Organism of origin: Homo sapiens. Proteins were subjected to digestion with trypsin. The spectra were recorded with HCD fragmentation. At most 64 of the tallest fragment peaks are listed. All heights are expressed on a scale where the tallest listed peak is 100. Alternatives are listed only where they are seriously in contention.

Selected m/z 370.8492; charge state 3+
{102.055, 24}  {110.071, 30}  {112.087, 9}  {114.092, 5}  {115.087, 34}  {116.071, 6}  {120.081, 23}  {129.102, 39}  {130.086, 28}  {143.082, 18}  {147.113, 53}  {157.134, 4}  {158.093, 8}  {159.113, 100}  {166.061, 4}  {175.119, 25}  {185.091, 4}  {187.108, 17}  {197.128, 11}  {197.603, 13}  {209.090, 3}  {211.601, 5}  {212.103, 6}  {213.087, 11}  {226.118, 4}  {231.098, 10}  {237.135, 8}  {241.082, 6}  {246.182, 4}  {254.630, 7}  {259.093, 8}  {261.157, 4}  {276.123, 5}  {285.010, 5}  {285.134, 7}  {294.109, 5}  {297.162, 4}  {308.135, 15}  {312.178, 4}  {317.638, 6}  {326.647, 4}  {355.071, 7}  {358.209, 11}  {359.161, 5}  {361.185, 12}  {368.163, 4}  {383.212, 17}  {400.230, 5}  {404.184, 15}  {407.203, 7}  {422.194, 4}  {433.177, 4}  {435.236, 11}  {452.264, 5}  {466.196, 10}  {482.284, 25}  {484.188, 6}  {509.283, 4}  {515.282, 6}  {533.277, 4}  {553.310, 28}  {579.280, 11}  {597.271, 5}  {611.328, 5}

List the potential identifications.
{"HFHETTPNK": 0.99}

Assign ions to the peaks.
147.11,y1
261.16,y2
358.21,y3
285.13,b2
422.19,b3
211.60,b3++
276.12,b4++
326.65,b5++
129.10,y1-H2O
130.09,y1-NH3
404.18,b3-H2O
317.64,b5-H2O++
368.16,b6-H2O++
102.06,immonium E
110.07,immonium H
120.08,immonium F

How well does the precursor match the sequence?
The theoretical m/z is 370.8491, which gives an error of +0.3 ppm.

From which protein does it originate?
Complement decay-accelerating factor (CD55, P08174), residues 339 to 347.

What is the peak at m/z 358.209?
Peak at m/z 358.209, assigned y3: the last 3 residues (PNK), charge 1+.